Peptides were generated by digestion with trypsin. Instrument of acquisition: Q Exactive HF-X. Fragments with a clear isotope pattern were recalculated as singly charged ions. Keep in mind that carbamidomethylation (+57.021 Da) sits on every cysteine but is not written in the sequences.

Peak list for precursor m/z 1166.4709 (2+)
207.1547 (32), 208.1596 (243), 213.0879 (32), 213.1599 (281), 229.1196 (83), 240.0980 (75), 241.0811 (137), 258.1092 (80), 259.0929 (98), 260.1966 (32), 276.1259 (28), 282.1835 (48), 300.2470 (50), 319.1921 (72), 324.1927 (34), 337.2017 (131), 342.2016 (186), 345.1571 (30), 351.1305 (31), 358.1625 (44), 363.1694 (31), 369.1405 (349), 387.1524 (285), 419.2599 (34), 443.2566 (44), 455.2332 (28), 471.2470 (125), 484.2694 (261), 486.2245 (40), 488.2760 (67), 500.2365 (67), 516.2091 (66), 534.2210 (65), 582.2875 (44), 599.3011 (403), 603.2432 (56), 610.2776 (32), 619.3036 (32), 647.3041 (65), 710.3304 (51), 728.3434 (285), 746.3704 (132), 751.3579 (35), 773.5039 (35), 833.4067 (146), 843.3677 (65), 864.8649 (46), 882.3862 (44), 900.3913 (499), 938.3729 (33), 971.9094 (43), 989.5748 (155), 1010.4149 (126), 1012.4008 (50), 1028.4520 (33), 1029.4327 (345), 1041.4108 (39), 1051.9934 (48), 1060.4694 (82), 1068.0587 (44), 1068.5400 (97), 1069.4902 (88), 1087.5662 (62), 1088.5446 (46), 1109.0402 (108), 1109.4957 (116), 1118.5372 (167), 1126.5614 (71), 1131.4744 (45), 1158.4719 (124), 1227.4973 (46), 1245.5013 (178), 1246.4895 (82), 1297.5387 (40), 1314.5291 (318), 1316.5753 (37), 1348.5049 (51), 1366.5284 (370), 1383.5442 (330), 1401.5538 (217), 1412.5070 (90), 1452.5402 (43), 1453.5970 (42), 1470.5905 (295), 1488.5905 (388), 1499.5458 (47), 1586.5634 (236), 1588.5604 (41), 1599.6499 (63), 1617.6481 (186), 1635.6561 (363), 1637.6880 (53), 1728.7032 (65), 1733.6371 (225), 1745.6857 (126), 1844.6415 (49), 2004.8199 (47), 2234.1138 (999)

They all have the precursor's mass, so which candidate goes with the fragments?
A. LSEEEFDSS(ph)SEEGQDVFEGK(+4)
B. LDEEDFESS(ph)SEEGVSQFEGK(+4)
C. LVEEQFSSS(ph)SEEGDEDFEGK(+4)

Answer: C
The matched b and y ions number 3 for A, 5 for B and 19 for C.

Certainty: high
Could also be: LVEEQFSSSS(ph)EEGDEDFEGK(+4) - very low
Marked peaks (top candidate): 900.3913 y8 | 599.3011 b5 | 1488.5905 y14-H3PO4 | 1635.6561 b15-H3PO4 | 369.1405 int. EEQ-H2O | 1029.4327 y9 | 1314.5291 y12-H3PO4 | 387.1524 int. EEQ | 728.3434 y6 | 213.1599 b2 | 484.2694 y4 | 208.1596 y2 | 1586.5634 y14 | 1733.6371 b15 | 1401.5538 y13-H3PO4 | 342.2016 b3 | 1245.5013 y11 | 833.4067 b7 | 241.0811 int. EE-H2O | 746.3704 b6 | 337.2017 y3 | 471.2470 b4 | 1158.4719 y10 | 259.0929 int. EE | 1412.5070 y12 | 229.1196 int. VE | 258.1092 int. EQ | 240.0980 int. EQ-H2O | 319.1921 y3-H2O | 534.2210 int. EEQF | 843.3677 y7 | 710.3304 y6-H2O | 1012.4008 y9-NH3 | 1844.6415 y16-NH3 | 1499.5458 y13 | 1227.4973 y11-H2O | 358.1625 int. VEE | 582.2875 b5-NH3 | 882.3862 y8-H2O | 324.1927 b3-H2O | 363.1694 int. QFS | 345.1571 int. QFS-H2O